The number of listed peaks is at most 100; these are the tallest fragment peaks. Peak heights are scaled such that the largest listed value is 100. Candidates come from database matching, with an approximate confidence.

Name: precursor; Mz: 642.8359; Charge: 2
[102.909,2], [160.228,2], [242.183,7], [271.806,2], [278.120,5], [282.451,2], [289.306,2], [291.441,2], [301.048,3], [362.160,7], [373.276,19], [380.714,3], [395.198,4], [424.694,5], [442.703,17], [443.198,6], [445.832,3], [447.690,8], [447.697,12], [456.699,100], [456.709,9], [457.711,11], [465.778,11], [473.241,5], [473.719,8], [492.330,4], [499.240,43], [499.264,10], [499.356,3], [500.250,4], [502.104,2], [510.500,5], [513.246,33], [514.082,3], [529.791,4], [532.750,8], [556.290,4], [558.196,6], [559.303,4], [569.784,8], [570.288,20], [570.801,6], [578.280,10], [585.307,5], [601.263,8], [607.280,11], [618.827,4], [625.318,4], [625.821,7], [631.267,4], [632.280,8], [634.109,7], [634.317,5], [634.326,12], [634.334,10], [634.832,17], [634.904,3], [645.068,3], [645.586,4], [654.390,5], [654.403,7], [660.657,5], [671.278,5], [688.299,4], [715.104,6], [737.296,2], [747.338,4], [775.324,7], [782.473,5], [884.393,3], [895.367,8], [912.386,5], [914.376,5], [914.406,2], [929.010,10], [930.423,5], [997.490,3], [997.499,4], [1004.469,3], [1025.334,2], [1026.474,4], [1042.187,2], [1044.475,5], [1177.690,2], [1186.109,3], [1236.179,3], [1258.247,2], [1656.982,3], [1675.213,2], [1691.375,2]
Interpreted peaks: y3 +LLK 373.276; y6 +GSH 654.390; y10^2 570.801; b6 631.267; b7 +G 688.299; b8 +S 775.324; b9 +H 912.386; b9^2 456.699; b10^2 +L 513.246; b11^2 +L 569.784; y2-18 242.183; y4-18 492.330; b7-17 671.278; b9-17 895.367; b9-18^2 447.697; a8 747.338; a9 884.393; precursor-17^2 634.326; precursor-17^2 13C 634.832
Likeliest peptide: SGRSQDGSHLLK
Assignment confidence: very high, 99%
Elemental formula: C52H89N19O19
Calculated monoisotopic mass: 1283.6582 Da
Precursor mass error: -0.8 ppm
Bonds covered: 7 of 11
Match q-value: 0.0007
Protein: Branched-chain alpha-ketoacid dehydrogenase kinase (Bckdk, O55028)
Protein positions: 78-89
Taxon: Mus musculus
Neutral mass: 1283.657 Da
Order not shown by the fragments: S1-G2, R3-D6

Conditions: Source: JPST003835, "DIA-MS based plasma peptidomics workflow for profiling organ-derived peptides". Sample source (organism): Mus musculus. Sample details: material: kidney; extract: endogenous peptide extract. Note that the peptides were measured with no protease digestion. Recorded on timsTOF HT.